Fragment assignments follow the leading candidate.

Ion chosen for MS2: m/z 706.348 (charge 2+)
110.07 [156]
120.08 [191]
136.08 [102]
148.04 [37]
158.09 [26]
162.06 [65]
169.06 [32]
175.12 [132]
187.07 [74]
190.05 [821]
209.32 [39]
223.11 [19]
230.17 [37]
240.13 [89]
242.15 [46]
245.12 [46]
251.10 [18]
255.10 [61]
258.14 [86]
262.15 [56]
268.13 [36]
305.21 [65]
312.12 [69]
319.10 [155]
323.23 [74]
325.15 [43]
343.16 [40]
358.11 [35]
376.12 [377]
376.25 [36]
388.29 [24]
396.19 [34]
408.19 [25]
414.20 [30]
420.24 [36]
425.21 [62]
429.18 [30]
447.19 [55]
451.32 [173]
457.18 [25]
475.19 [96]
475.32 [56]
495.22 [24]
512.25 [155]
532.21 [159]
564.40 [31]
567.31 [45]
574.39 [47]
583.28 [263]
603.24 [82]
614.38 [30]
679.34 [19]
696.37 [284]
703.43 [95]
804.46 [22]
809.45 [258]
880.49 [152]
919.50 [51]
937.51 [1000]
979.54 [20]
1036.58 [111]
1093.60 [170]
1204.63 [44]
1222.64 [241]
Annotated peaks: 175.12 (y1); 262.15 (y2); 425.21 (y3); 512.25 (y4); 583.28 (y5); 696.37 (y6); 809.45 (y7); 880.49 (y8); 937.51 (y9); 1036.58 (y10); 1093.60 (y11); 1222.64 (y12); 190.05 (b1); 319.10 (b2); 376.12 (b3); 475.19 (b4); 532.21 (b5); 603.24 (b6); 158.09 (y1-NH3); 245.12 (y2-NH3); 408.19 (y3-NH3); 495.22 (y4-NH3); 679.34 (y6-NH3); 919.50 (y9-H2O); 1204.63 (y12-H2O); 255.10 (b2-CH4SO); 312.12 (b3-CH4SO); 358.11 (b3-H2O); 457.18 (b4-H2O); 162.06 (a1); 447.19 (a4); 169.06 (int. EG-H2O); 187.07 (int. EG); 223.11 (int. SY-CO); 242.15 (int. GAL); 251.10 (int. SY); 343.16 (int. EGVG); 136.08 (imm. Y)
Top candidate: [Acetyl]-M[Oxidation]EGVGALLASYSR
ID confidence: 99%
Modified residues: acetylation on the N-terminus and oxidation on M1
Molecular formula: C60H98N16O21S
Calculated mass: 1410.6813 Da
Explained intensity: 78%
Backbone bonds with an ion: 12 of 12
Source protein: Transmembrane protein 201 isoform X1 (TMEM201, A0A9F2RE85)
Taxon: Python bivittatus
Residues the ladder does not order: none

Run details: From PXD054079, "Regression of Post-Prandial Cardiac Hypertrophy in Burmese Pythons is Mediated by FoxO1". Sample source (organism): Python bivittatus. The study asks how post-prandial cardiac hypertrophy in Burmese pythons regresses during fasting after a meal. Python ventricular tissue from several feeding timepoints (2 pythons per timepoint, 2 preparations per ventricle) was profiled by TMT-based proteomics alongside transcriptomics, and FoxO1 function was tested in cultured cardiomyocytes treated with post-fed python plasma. Recorded for this sample: material: heart ventricle tissue; mixed: pooled feeding timepoints (TMT multiplex). Proteins were digested with trypsin. Mass spectrometer used: Q Exactive HF-X. Fragment peaks have been charge-reduced to 1+ wherever their charge could be determined.